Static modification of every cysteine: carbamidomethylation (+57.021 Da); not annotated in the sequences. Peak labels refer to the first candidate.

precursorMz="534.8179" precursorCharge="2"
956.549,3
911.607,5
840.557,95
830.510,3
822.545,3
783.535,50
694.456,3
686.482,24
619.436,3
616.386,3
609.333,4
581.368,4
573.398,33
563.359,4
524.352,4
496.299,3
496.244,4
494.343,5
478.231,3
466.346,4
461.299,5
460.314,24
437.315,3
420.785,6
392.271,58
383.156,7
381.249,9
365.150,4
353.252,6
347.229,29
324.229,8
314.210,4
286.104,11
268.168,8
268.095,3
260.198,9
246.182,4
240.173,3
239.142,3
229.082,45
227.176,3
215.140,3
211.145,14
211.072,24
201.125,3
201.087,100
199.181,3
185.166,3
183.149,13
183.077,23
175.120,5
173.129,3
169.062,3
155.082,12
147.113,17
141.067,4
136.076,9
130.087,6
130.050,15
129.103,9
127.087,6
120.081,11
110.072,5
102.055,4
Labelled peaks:
| m/z | ion |
|---|---|
| 147.11 | y1+ |
| 260.20 | y2+ |
| 347.23 | y3+ |
| 460.31 | y4+ |
| 573.40 | y5+ |
| 686.48 | y6+ |
| 783.54 | y7+ |
| 392.27 | y7++ |
| 840.56 | y8+ |
| 420.79 | y8++ |
| 229.08 | b2+ |
| 286.10 | b3+ |
| 383.16 | b4+ |
| 496.24 | b5+ |
| 129.10 | y1-H2O+ |
| 130.09 | y1-NH3+ |
| 822.55 | y8-H2O+ |
| 211.07 | b2-H2O+ |
| 268.10 | b3-H2O+ |
| 365.15 | b4-H2O+ |
| 478.23 | b5-H2O+ |
| 130.05 | a1+ |
| 201.09 | a2+ |
| 127.09 | internal GP-CO |
| 155.08 | internal GP |
| 173.13 | internal IS-CO |
| 183.15 | internal PL-CO |
| 199.18 | internal LL-CO |
| 201.13 | internal IS |
| 211.15 | internal PL |
| 227.18 | internal LL |
| 268.17 | internal GPL |
| 314.21 | internal LIS |
| 324.23 | internal PLL |
| 381.25 | internal GPLL |
| 437.32 | internal PLLI |
Proposed peptides: {"(+42.01)-DAGPLLISLK": "confident, 99%"}
Modifications: acetylation on the N-terminus; Formula: C49H85N11O15; Calculated mass: 1067.6227 Da; Error: -1.3 ppm; Matched intensity: 83%; Cleavages seen: 8 of 9; Source protein: Coronin-1A (CORO1A, P31146); Residues: 384-393; Measured neutral mass: 1067.621 Da

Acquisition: Sample species: Homo sapiens. Proteins were proteolysed with trypsin. Fragmentation: HCD.